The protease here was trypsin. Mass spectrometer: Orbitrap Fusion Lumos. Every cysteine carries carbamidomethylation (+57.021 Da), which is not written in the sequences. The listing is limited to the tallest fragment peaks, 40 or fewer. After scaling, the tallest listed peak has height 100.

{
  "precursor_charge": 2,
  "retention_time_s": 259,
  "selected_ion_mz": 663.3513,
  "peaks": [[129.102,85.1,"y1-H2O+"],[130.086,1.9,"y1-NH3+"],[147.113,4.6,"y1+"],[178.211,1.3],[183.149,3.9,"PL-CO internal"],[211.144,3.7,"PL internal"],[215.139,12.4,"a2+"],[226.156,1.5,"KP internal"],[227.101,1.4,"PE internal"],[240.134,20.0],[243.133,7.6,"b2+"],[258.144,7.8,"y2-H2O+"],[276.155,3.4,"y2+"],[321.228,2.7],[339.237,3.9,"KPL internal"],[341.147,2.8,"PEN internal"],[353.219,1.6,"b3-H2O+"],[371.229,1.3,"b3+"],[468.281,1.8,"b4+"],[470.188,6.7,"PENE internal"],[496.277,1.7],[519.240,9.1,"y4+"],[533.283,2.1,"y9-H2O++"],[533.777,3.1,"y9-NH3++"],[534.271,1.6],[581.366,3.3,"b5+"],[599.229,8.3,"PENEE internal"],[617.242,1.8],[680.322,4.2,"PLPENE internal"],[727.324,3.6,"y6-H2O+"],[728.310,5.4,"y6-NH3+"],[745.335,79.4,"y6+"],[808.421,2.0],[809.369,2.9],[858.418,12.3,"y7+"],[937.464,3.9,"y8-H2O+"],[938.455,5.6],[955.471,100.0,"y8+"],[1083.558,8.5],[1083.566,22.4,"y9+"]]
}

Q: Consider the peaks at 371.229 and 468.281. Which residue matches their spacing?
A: Difference 97.052, in line with proline (P) (residue mass 97.053).

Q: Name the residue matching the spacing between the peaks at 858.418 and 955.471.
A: A gap of 97.053 fits proline (P), residue mass 97.053.

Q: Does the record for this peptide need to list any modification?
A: None.

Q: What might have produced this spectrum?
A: LEKPLPENEEK
Probability correct: 0.99

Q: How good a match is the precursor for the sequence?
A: From the calculated m/z, 663.3510, an error of +0.5 ppm follows.